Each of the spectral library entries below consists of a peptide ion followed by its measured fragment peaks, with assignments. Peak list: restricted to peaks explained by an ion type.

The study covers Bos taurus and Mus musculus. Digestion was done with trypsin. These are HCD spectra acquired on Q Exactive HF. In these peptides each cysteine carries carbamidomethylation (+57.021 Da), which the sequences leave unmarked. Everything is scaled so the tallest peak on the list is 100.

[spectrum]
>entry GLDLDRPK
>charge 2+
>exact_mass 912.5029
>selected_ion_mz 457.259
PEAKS
* 70.066/56 <imm. P>
* 84.081/33 <imm. K-NH3>
* 86.097/92 <imm. L/I>
* 88.040/7 <imm. D>
* 112.087/9 <imm. R-NH3>
* 129.102/30 <y1-H2O>
* 130.086/13 <y1-NH3>
* 143.118/100 <a2>
* 147.113/26 <y1>
* 171.113/21 <b2>
* 244.166/7 <y2>
* 258.145/7 <a3>
* 286.141/14 <b3>
* 400.265/14 <y3>
* 515.288/16 <y4>
* 628.372/12 <y5>
* 743.411/17 <y6>
Probability correct: 0.99

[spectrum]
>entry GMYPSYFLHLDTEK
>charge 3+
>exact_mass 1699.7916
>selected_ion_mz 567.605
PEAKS
* 120.081/18 <imm. F>
* 129.102/10 <y1-H2O>
* 130.086/7 <y1-NH3>
* 136.076/100 <imm. Y>
* 147.112/11 <y1>
* 157.097/8 <PS-CO internal>
* 161.074/13 <a2>
* 167.081/7 <PS-H2O internal>
* 185.092/6 <PS internal>
* 189.069/7 <b2>
* 330.145/5 <YPS-H2O internal>
* 348.155/8 <YPS internal>
* 366.174/4 <HLD internal>
* 377.201/8 <y3>
* 467.225/6 <HLDT internal>
* 492.229/6 <y4>
* 495.221/6 <PSYF internal>
* 605.309/9 <y5>
* 626.813/6 <y10++>
* 675.349/4 <y11++>
* 724.364/4 <y6-H2O>
* 742.372/16 <y6>
* 855.449/9 <y7>
* 1002.516/7 <y8>
* 1165.597/4 <y9>
* 1252.615/6 <y10>
Probability correct: 0.99

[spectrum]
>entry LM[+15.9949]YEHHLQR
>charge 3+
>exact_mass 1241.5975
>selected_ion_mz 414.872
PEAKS
* 86.097/100 <imm. L/I>
* 101.071/12 <imm. Q>
* 102.055/11 <imm. E>
* 110.072/89 <imm. H>
* 112.087/6 <imm. R-NH3>
* 136.076/52 <imm. Y>
* 158.093/10 <y1-NH3>
* 175.119/54 <y1>
* 197.128/15 <b2-CH4SO>
* 249.096/10 <EH-H2O internal>
* 251.150/10 <HL internal>
* 267.110/11 <EH internal>
* 277.164/26 <y4++>
* 303.176/23 <y2>
* 345.693/46 <y5++>
* 401.208/14 <y6-H2O++>
* 410.214/10 <y6++>
* 430.174/11 <YEH internal>
* 491.750/28 <y7++>
* 553.321/68 <y4>
* 565.265/9 <y8++>
* 690.381/29 <y5>
* 819.423/15 <y6>
Probability correct: 0.99

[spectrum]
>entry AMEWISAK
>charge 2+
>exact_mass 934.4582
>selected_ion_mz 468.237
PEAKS
* 84.081/6 <imm. K-NH3>
* 86.097/24 <imm. L/I>
* 102.055/4 <imm. E>
* 104.053/13 <imm. M>
* 129.102/17 <y1-H2O>
* 130.086/9 <y1-NH3>
* 147.113/23 <y1>
* 159.077/2 <SA internal>
* 159.091/10 <imm. W>
* 175.090/100 <a2>
* 200.140/3 <y2-H2O>
* 201.123/10 <y2-NH3>
* 203.085/27 <b2>
* 218.150/16 <y2>
* 233.095/8 <ME-CO internal>
* 261.091/6 <ME internal>
* 272.176/6 <WI-CO internal>
* 287.172/2 <y3-H2O>
* 288.136/8 <EW-CO internal>
* 298.117/11 <EW-H2O internal>
* 300.171/3 <WI internal>
* 305.182/66 <y3>
* 316.130/16 <EW internal>
* 332.128/5 <b3>
* 387.200/2 <WIS internal>
* 411.204/4 <EWI-H2O internal>
* 418.266/25 <y4>
* 429.213/3 <EWI internal>
* 447.167/3 <MEW internal>
* 604.346/18 <y5>
* 715.375/7 <y6-H2O>
* 733.386/20 <y6>
Probability correct: 0.99

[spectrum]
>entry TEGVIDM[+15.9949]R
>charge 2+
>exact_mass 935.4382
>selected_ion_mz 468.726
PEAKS
* 72.081/79 <imm. V>
* 74.061/20 <a1>
* 84.045/10 <imm. E-H2O>
* 86.097/84 <imm. L/I>
* 102.055/21 <imm. E>
* 158.093/9 <y1-NH3>
* 175.119/29 <y1>
* 203.103/100 <a2>
* 213.087/7 <b2-H2O>
* 231.096/51 <b2>
* 258.156/43 <y2-CH4SO>
* 288.119/24 <b3>
* 322.154/33 <y2>
* 373.182/9 <y3-CH4SO>
* 437.184/11 <y3>
* 486.268/13 <y4-CH4SO>
* 550.264/16 <y4>
* 642.356/42 <y6-CH4SO>
* 706.354/12 <y6>
Probability correct: 0.99